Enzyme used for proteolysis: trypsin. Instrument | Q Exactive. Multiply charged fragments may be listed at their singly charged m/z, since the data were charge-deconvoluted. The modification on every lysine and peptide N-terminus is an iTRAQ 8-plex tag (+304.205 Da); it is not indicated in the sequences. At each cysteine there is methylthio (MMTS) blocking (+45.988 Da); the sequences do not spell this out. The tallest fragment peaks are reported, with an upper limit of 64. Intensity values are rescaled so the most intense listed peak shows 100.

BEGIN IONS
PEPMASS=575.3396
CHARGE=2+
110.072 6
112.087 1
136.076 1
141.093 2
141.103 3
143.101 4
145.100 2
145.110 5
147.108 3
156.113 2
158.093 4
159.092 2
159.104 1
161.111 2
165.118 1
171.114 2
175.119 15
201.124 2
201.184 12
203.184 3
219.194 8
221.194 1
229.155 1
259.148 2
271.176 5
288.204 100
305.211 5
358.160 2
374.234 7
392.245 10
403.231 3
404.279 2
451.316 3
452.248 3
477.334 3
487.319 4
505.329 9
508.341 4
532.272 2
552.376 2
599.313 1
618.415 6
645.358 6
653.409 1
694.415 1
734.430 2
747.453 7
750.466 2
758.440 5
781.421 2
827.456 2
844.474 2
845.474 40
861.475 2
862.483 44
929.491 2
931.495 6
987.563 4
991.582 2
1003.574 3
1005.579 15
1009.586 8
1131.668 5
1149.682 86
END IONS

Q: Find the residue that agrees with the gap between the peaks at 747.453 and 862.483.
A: Difference 115.030, in line with asparagine (N) with deamidation (residue mass 115.027).

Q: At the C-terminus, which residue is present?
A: Arginine [R].

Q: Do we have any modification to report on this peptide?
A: Yes. To be listed: deamidation on N5.

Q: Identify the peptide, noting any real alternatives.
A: SILEN(deam)LR (prob. 0.98)

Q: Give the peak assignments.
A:
112.09: R-NH3 immonium
158.09: y1-NH3
175.12: y1
271.18: y2-NH3
288.20: y2
305.21: tag ion
358.16: internal-LEN(deam)
392.25: b1
403.23: y3
477.33: a2
487.32: b2-H2O
505.33: b2
532.27: y4
618.42: b3
645.36: y5
747.45: b4
758.44: y6
844.47: b5-H2O
862.48: b5
1149.68: precursor